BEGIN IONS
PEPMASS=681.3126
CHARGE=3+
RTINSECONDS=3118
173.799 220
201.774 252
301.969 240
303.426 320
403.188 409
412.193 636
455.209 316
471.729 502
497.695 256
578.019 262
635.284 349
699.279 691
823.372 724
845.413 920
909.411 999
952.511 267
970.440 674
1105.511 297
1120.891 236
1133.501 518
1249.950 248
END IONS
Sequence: RNHGVDSGFYPLGSC(cam)TM(ox)K
Match probability: 60%
Other candidates: other, 40%
Labelled peaks:
- b8-H2O++, 403.188
- b8++, 412.193
- y8++, 455.209
- y6+, 699.279
- b8+, 823.372
- y8-CH4SO+, 845.413
- y8+, 909.411
- b9+, 970.440
- a10+, 1105.511
- b10+, 1133.501

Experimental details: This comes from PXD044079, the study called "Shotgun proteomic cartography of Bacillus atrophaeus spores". Sample from Bacillus atrophaeus ATCC 9372. The sample: strain: ATCC 9372; material: spores; extract: SDS-PAGE single band, trypsin digest. Enzyme used for proteolysis: trypsin. Acquisition instrument: Q Exactive HF.